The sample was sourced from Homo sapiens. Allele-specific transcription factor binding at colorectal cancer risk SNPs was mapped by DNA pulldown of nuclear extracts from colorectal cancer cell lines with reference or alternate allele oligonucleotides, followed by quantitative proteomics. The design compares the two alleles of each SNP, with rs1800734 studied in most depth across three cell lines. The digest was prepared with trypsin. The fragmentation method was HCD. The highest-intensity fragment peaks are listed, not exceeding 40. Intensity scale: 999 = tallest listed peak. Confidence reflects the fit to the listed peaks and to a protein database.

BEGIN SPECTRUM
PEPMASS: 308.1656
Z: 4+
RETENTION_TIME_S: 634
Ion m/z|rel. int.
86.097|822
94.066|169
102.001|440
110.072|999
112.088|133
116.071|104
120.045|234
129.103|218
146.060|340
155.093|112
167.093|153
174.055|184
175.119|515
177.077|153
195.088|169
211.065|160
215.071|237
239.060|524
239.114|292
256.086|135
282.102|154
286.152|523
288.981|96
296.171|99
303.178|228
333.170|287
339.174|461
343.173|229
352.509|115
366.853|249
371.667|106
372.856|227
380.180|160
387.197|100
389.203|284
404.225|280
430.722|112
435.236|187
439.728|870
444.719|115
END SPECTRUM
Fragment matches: 110.072 immonium H, 439.728 y7++, 86.097 immonium L/I, 286.152 int. ER, 175.119 y1, 339.174 y8+++, 239.114 int. TH, 389.203 y6++, 343.173 int. GER, 372.856 y9+++, 435.236 y3, 112.088 immonium R-NH3, 430.722 y7-H2O++, 296.171 y4++
Peptide candidates:
#1 LTHTGERPYR 0.99
Chemical formula: C53H84N18O16 | Theoretical neutral mass: 1228.6313 Da | Precursor error: +1.6 ppm | Intensity explained: 52% | Bonds covered: 7 of 9 | Species: Homo sapiens | Neutral mass: 1228.633 Da